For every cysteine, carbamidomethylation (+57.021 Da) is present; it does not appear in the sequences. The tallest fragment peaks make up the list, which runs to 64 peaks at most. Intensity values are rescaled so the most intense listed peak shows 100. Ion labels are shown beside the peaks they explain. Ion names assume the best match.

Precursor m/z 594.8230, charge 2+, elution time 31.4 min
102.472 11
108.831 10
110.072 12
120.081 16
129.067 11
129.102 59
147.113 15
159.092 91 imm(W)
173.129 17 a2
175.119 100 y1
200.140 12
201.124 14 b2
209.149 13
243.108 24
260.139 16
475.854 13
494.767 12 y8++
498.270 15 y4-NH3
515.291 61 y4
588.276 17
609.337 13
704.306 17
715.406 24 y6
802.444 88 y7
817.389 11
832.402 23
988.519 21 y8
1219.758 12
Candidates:
1. VTWSTVPKDR - 99%
Chemical formula: C53H85N15O16; Calculated mass: 1187.6299 Da; Bond coverage: 5 of 9; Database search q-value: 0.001; Protein match: Neural cell adhesion molecule L1-like protein (CHL1, O00533); Order not shown by the fragments: V1-T2, T5-V6, P7-D9

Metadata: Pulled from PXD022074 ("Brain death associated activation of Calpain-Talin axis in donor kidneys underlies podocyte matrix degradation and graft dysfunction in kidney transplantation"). The sample analysed here came from Homo sapiens. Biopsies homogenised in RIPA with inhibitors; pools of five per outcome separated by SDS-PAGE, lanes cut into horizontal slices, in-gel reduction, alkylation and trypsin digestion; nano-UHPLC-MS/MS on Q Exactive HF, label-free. Sample conditions: run type: fraction series; material: kidney cortex biopsy, pooled; fraction: gel slice 05. Proteins were digested with trypsin. MS/MS acquired on Q Exactive HF.